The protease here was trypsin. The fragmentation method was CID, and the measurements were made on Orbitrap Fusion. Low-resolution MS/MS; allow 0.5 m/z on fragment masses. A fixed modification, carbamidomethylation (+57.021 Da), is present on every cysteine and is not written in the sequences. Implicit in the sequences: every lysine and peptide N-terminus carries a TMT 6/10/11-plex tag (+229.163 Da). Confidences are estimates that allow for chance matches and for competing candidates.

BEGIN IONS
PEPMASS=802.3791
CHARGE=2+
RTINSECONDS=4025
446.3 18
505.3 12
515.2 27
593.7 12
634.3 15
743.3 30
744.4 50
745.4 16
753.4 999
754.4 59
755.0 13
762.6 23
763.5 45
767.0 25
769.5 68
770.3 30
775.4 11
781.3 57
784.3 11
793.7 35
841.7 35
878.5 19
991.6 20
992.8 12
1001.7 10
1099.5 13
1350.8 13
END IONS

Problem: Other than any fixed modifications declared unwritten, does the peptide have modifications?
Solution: Yep: phosphorylation on S3.

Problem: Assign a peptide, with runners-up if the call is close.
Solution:
1. SES[Phospho]LDEEEK (prob. 85%)
2. S[Phospho]ESLDEEEK (prob. 10%)

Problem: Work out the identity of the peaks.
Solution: b(2) 446.3 | y(2) 505.3 | b(3)-H3PO4 515.2 | b(5)-H3PO4 743.3 | p-H3PO4 2+ 753.4 | y(4) 763.5 | b(7) 1099.5

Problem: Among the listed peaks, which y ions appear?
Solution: y2 and y4.

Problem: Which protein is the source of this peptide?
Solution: cAMP-regulated phosphoprotein 21 (Arpp21, Q9DCB4), residues 30 to 38.